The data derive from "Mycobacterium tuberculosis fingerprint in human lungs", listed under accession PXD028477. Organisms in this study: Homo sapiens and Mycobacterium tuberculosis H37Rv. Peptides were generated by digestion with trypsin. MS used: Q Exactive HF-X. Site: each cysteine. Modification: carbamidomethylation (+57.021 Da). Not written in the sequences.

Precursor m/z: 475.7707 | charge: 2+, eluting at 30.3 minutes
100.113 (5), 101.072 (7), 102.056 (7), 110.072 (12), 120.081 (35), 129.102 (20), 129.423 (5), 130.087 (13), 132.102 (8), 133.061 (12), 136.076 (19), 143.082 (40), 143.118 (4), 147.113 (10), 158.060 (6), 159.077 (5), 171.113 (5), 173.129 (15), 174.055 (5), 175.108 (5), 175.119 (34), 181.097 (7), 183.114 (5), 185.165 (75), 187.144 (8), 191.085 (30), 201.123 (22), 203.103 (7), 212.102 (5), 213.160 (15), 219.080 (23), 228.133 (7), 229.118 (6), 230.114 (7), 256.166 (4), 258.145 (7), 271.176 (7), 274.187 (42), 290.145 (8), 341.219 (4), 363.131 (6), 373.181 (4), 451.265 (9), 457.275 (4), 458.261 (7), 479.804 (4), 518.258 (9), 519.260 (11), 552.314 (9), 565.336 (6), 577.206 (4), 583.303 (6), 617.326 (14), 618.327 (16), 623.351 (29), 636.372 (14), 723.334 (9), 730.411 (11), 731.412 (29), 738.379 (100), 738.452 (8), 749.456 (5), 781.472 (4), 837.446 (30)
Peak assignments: 175.119 (y1), 451.265 (y3), 552.314 (y4), 623.351 (y5), 738.379 (y6), 837.446 (y7), 213.160 (b2), 271.176 (y2-NH3), 185.165 (a2), 136.076 (imm. Y)
Match: IVDATYLR
Certainty: 0.99
Modified residues: none
Formula: C43H71N11O13
Share of listed intensity explained: 36%
Neutral mass: 949.527 Da
Stretches of unproven order: Y6-L7